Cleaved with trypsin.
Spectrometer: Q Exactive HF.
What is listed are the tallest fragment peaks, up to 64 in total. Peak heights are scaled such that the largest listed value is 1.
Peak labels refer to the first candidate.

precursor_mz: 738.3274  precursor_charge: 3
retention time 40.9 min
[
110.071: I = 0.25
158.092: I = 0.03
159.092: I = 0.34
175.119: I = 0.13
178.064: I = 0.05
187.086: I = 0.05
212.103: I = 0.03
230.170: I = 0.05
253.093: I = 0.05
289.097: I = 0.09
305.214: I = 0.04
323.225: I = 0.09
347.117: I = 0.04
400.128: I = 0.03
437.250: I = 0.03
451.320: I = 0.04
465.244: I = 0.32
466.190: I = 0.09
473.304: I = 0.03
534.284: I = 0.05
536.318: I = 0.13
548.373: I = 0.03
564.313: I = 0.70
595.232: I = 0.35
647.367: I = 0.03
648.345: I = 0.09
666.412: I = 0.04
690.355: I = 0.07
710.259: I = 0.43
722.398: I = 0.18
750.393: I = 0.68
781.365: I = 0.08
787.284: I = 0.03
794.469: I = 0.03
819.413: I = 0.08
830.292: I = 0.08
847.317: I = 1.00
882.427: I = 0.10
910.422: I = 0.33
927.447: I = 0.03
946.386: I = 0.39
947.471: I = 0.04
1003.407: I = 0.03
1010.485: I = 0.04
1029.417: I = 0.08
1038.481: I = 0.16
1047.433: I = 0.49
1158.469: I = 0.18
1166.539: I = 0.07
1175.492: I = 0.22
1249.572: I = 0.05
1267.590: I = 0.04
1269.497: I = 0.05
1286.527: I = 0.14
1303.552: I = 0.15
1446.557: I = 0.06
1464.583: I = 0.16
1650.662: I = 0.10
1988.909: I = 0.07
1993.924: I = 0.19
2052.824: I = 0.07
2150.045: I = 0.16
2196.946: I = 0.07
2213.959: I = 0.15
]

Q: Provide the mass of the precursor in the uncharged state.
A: Neutral mass = 3 × (m/z − 1.00728) = 2211.960 Da.

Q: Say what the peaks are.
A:
y1+ +R	175.119
y3+ +C(+57.02)M	466.190
y4+ +E	595.232
y5+ +D	710.259
y6+ +H	847.317
y7+ +V	946.386
y8+ +T	1047.433
y9+ +Q	1175.492
y10+ +Q	1303.552
b1+ +(+304.21)-C(+57.02)	465.244
b2+ +V	564.313
b3+ +W	750.393
b4+ +C(+57.02)	910.422
b5+ +Q	1038.481
b6+ +Q	1166.539
b7+ +T	1267.590
y1-NH3+	158.092
y5-NH3++	347.117
y6-NH3+	830.292
y8-H2O+	1029.417
y9-NH3+	1158.469
y10-NH3+	1286.527
y11-NH3+	1446.557
b7-H2O+	1249.572
a1+	437.250
a2+	536.318
a3+	722.398
a4+	882.427
a5+	1010.485
internal HD	253.093
internal C(+57.02)Q	289.097
imm H	110.071
imm W	159.092
whole tag	305.214

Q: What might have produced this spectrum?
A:
  (+304.21)-C(+57.02)VWC(+57.02)QQTVHDEC(+57.02)MR | 99%

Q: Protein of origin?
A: Diacylglycerol kinase (Dgke, A0A096UWG9), residues 154 to 167 (not unique: other genes encoding it, 1).